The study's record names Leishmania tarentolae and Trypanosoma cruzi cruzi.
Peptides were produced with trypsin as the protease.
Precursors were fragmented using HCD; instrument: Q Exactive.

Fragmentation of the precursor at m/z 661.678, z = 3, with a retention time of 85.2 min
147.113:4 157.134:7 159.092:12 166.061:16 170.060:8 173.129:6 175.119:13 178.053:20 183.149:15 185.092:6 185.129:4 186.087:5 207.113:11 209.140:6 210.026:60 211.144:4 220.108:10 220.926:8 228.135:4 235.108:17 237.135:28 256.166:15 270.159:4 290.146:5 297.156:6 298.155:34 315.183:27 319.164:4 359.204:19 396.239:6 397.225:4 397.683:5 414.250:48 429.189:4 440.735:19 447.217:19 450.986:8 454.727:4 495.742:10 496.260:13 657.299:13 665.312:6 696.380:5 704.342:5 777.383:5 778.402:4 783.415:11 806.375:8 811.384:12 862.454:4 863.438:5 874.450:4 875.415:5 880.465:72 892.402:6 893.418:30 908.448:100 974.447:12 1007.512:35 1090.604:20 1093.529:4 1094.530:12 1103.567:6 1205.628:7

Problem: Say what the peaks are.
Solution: 175.119 -> y1 | 359.204 -> y3 | 496.260 -> y4 | 696.380 -> y6 | 783.415 -> y7 | 880.465 -> y8 | 440.735 -> y8 2+ | 1090.604 -> y10 | 1205.628 -> y11 | 237.135 -> b2 | 665.312 -> b6 | 778.402 -> b7 | 893.418 -> b8 | 447.217 -> b8 2+ | 495.742 -> b9 2+ | 1103.567 -> b10 | 862.454 -> y8-H2O | 863.438 -> y8-NH3 | 875.415 -> b8-H2O | 209.140 -> a2 | 429.189 -> int HSFG

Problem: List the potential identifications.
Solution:
#1 VHSFGHLDPLPSSLHPSR (prob. 99%)